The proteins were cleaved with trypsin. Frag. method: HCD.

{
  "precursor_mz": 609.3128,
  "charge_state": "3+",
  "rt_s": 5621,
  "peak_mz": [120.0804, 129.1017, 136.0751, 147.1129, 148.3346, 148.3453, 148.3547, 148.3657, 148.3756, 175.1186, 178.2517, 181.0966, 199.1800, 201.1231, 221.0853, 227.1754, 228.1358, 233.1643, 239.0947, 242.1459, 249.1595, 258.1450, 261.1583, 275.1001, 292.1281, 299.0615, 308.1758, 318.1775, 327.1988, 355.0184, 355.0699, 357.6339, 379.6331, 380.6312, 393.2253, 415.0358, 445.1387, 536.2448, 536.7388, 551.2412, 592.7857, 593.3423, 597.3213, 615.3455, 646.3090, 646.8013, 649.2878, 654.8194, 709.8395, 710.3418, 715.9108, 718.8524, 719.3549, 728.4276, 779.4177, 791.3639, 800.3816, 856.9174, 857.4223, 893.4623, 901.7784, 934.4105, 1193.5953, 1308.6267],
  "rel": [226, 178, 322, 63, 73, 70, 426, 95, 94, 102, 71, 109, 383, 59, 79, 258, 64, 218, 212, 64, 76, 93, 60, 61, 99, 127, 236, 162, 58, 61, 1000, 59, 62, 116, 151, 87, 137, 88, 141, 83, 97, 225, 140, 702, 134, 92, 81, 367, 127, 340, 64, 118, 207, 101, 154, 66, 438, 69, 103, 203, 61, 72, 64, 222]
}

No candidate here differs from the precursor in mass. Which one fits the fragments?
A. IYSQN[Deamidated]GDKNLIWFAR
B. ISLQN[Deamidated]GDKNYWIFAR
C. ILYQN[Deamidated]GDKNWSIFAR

ILYQN[Deamidated]GDKNWSIFAR, listed as C. Matched b and y ions stand at 3 for A, 5 for B and 12 for C.

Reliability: 0.98
Peak assignments:
- 800.3816: y13++
- 199.1800: a2
- 654.8194: y11++
- 710.3418: y12-NH3++
- 136.0751: imm. Y
- 227.1754: b2
- 120.0804: imm. F
- 593.3423: y5
- 1308.6267: y11
- 893.4623: y7
- 779.4177: y6
- 393.2253: y3
- 646.3090: y11-NH3++
- 709.8395: y12-H2O++
- 718.8524: y12++
- 857.4223: y14++ isotope
- 175.1186: y1
- 856.9174: y14++
- 791.3639: y13-H2O++
- 1193.5953: y10